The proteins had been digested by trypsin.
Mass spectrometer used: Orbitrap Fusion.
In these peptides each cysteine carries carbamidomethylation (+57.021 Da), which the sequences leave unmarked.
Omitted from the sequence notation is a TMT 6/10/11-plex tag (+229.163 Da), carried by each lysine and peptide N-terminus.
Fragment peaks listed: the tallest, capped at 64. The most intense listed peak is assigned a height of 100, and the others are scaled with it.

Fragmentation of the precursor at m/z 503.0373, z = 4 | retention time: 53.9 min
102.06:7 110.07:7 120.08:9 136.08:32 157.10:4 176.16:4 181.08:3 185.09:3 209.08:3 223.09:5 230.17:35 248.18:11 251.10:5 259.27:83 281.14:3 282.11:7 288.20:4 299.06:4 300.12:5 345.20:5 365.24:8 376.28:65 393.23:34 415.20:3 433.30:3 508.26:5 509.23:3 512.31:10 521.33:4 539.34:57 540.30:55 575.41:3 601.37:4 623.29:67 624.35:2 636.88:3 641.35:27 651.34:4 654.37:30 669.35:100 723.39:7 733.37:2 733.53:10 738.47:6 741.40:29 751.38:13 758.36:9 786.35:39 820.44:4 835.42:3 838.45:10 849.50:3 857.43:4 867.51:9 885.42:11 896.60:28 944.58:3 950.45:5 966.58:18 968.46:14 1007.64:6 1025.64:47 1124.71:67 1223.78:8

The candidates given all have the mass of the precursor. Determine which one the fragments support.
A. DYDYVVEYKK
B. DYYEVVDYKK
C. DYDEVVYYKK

Candidate A. The matched b and y ions number 11 for A, 5 for B and 7 for C.

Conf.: confident
Annotated peaks:
623.29	b3
1124.71	y5
376.28	y1
1025.64	y4
786.35	b4
230.17	cleaved tag
136.08	imm. Y
896.60	y3
885.42	b5
733.53	y2
758.36	a4
1223.78	y6
102.06	imm. E
1007.64	y4-H2O
345.20	b1
508.26	b2
857.43	a5
Likely co-fragmented peptide: YFEPSDYK/3 at m/z 502.93, with y2 539.34, b2 540.30, y3 654.37, b3 669.35, y4 741.40, y5 838.45, b6 968.46